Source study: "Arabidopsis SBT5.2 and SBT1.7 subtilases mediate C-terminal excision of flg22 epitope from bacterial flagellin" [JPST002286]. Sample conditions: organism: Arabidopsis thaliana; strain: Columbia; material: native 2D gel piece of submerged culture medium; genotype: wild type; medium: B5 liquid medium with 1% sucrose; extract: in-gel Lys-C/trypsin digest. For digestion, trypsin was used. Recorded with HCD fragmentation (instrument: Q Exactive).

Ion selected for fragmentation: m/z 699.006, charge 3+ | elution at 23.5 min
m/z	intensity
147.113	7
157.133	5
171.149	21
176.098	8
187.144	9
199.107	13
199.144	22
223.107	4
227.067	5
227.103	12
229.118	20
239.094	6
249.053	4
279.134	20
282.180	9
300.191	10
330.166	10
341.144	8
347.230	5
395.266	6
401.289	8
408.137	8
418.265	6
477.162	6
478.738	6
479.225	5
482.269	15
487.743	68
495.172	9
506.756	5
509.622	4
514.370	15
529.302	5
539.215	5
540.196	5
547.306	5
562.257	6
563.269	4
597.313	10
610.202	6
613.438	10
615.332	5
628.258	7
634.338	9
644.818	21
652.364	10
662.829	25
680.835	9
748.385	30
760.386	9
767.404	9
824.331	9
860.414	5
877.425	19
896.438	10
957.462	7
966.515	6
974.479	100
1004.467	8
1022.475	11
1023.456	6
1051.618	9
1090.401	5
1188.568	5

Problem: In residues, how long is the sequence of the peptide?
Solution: A total of 19 residues.

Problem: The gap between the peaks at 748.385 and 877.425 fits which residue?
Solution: Spacing 129.040 -> glutamate (E), residue mass 129.043.

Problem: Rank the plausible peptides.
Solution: VVTIDSYEDVPENSEASLK, probability 99%

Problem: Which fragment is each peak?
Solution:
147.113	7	y1
157.133	5	none
171.149	21	a2
176.098	8	none
187.144	9	none
199.107	13	int PE-CO
199.144	22	b2
223.107	4	none
227.067	5	none
227.103	12	int PE
229.118	20	int ID
239.094	6	none
249.053	4	none
279.134	20	none
282.180	9	b3-H2O
300.191	10	b3
330.166	10	int TID
341.144	8	int PEN
347.230	5	y3
395.266	6	b4-H2O
401.289	8	none
408.137	8	int YED
418.265	6	y4
477.162	6	none
478.738	6	y9-H2O(2+)
479.225	5	y9-NH3(2+)
482.269	15	none
487.743	68	y9(2+)
495.172	9	int DSYE
506.756	5	none
509.622	4	none
514.370	15	none
529.302	5	y5-H2O
539.215	5	none
540.196	5	none
547.306	5	y5
562.257	6	none
563.269	4	none
597.313	10	b6-H2O
610.202	6	none
613.438	10	none
615.332	5	b6
628.258	7	int PENSEA
634.338	9	y6
644.818	21	none
652.364	10	none
662.829	25	none
680.835	9	none
748.385	30	y7
760.386	9	b7-H2O
767.404	9	none
824.331	9	none
860.414	5	y8-NH3
877.425	19	y8
896.438	10	none
957.462	7	y9-NH3
966.515	6	none
974.479	100	y9
1004.467	8	b9-H2O
1022.475	11	b9
1023.456	6	none
1051.618	9	none
1090.401	5	none
1188.568	5	y11

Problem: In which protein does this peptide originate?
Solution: Probable cysteine protease RD21B (RD21B, Q9FMH8, Arabidopsis thaliana), residues 243 to 261; number of other genes with the same peptide: 2.

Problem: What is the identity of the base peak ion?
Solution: At m/z 974.479: y9, corresponding to the last 9 residues (PENSEASLK), charge 1+.